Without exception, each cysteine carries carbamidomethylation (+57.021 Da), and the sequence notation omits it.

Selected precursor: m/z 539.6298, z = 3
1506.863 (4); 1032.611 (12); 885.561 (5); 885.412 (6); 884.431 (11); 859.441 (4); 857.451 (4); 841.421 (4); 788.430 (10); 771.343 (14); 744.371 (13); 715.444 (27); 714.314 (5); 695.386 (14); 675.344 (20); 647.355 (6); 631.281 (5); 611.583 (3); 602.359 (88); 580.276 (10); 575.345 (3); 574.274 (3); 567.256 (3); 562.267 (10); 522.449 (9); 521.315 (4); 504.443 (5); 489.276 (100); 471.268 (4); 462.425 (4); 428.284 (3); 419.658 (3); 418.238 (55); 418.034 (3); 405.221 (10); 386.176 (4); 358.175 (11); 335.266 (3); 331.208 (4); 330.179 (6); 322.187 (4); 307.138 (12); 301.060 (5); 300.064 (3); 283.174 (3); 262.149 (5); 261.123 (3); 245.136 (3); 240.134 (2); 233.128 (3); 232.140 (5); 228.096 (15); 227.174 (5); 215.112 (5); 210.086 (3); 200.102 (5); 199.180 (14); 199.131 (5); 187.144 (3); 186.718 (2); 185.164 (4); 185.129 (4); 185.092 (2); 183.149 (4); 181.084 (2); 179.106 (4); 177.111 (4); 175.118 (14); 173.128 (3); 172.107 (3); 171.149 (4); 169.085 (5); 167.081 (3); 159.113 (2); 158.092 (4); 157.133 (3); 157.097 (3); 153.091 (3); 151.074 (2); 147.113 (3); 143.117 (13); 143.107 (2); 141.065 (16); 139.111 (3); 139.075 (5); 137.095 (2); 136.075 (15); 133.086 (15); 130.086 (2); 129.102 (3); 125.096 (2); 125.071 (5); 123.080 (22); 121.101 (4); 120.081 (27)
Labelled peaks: y5 = 489.276, y6 = 602.359, y4 = 418.238, F immonium = 120.081, y7 = 715.444, int(PPYFGL) = 675.344, b1 = 141.065, b2 = 228.096, Y immonium = 136.075, y13 2+ = 695.386, int(LL-CO) = 199.180, b7-H2O = 771.343, y1 = 175.118, b3-H2O = 307.138, y10 = 1032.611, b8-H2O = 884.431, int(PPY) = 358.175, int(PPYFG) = 562.267, b6-H2O = 714.314, int(LL) = 227.174, y2 = 232.140, y2-NH3 = 215.112, a2 = 200.102, y1-NH3 = 158.092, y3 = 331.208, y5-H2O = 471.268, int(LA) = 185.129, b5-H2O = 567.256, int(VG) = 157.097, int(PY-CO) = 233.128, int(LA-CO) = 157.133, int(VG-CO) = 129.102, int(PY) = 261.123, int(SP-H2O) = 167.081, b2-H2O = 210.086, int(SP) = 185.092
ID: [Carbamyl]-PSPPYFGLLLASVGR
Estimated confidence: very strong, 99%
Lower-ranked matches: -
Mods: carbamylation on the N-terminus
Chemical formula: C76H117N19O20
Calculated mass: 1615.8722 Da
Matched intensity: 65%
Protein: CTP synthase 1 (CTPS1, P17812)
Protein positions: 536-550
Neutral mass: 1615.868 Da
Residues the ladder does not order: P3-Y5, F6-L8

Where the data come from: Biological source: Homo sapiens. Digestion of the proteins employed trypsin. Ion dissociation was performed by HCD.